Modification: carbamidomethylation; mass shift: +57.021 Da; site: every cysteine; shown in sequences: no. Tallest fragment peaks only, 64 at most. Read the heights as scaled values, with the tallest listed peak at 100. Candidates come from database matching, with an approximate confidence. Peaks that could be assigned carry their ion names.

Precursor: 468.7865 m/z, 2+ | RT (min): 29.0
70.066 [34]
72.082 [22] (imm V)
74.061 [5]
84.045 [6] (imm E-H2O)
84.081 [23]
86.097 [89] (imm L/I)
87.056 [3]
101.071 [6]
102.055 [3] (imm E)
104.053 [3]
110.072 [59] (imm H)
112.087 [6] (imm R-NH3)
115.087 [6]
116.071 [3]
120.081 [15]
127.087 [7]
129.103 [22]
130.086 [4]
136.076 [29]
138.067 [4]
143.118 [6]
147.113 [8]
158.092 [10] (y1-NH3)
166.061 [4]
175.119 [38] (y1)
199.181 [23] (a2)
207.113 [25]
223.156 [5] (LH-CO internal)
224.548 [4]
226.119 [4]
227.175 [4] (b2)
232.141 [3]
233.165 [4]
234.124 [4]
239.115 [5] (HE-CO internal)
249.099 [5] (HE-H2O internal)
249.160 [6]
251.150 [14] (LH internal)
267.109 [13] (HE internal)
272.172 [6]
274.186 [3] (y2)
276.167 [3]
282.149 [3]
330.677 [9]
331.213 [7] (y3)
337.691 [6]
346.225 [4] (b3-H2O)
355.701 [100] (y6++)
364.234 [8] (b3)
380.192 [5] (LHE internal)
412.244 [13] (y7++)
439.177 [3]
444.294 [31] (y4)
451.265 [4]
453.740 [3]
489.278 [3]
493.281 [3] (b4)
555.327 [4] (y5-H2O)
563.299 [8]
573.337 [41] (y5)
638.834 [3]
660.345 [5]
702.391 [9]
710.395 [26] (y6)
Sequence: ILHELGVR
Match confidence: confident, 99%
Precursor error: +3.4 ppm
Bond coverage: 7 of 7
Neutral mass: 935.558 Da

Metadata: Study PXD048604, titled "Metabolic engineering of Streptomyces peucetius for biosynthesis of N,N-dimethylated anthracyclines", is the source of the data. The sample comes from Streptomyces peucetius subsp. caesius. Proteins were proteolysed with trypsin. Which instrument and fragmentation? Q Exactive HF and HCD.